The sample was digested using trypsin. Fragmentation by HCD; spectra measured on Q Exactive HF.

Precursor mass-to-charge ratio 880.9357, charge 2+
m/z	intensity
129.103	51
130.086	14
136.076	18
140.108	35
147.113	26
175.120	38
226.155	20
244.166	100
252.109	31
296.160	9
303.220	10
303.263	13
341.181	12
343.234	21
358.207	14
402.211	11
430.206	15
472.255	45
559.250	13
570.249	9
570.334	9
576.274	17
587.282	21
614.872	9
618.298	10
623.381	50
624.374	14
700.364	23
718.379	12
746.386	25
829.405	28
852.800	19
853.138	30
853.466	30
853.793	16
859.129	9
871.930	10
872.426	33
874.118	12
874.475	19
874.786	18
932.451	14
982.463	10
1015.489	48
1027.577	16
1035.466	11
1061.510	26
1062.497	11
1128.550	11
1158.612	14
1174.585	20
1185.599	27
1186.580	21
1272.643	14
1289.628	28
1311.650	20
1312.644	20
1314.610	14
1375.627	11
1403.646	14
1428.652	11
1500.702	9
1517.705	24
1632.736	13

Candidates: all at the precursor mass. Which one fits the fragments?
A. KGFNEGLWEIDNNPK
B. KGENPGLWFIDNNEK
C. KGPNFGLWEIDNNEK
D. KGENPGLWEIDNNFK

A fits best.

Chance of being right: 99%
Peaks accounted for: 129.103 y(1)-18, 130.086 y(1)-17, 147.113 y(1), 226.155 y(2)-18, 244.166 y(2), 341.181 y(3)-17, 358.207 y(3), 430.206 b(4)-17, 472.255 y(4), 559.250 b(5)-17, 570.249 y(5)-17, 576.274 b(5), 587.282 y(5), 700.364 y(6), 746.386 b(7), 829.405 y(7), 871.930 precursor-18^2, 872.426 precursor-17^2, 932.451 b(8), 1015.489 y(8), 1061.510 b(9), 1128.550 y(9), 1174.585 b(10), 1185.599 y(10), 1289.628 b(11), 1314.610 y(11), 1403.646 b(12), 1428.652 y(12), 1500.702 b(13)-17, 1517.705 b(13), 1632.736 y(14)